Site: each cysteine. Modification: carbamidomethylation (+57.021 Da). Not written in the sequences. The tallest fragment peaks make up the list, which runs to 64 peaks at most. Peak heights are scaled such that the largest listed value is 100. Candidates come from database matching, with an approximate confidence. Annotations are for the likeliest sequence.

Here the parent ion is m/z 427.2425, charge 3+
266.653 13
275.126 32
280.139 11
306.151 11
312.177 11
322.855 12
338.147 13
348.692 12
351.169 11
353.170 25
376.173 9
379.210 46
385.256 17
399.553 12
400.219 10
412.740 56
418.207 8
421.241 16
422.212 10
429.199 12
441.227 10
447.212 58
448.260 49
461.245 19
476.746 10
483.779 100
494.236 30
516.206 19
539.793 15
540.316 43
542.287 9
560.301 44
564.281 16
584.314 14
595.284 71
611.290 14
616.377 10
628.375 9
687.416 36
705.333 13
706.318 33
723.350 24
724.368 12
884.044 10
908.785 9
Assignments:
y5	616.377
y6	687.416
y7(2+)	412.740
y8(2+)	448.260
y9(2+)	483.779
y9(3+)	322.855
y10(2+)	540.316
p-H2O(3+)	421.241
int AAH	280.139
int HAE	338.147
Assignment: EALAAHAELAKR (secure)
Mods: none
Formula: C55H94N18O17
Mass error: +1.0 ppm
Matched intensity: 34%
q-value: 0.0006
Protein: ABC transporter, ATP-binding protein (MXAN_2407, Q1D9P6)
Neutral mass: 1278.706 Da

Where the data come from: Organism of origin: Myxococcus xanthus DK 1622. Conditions of this sample: strain: DK1622 background; material: cells. Peptides were produced with trypsin as the protease. Precursors were fragmented using HCD; instrument: Orbitrap Exploris 480.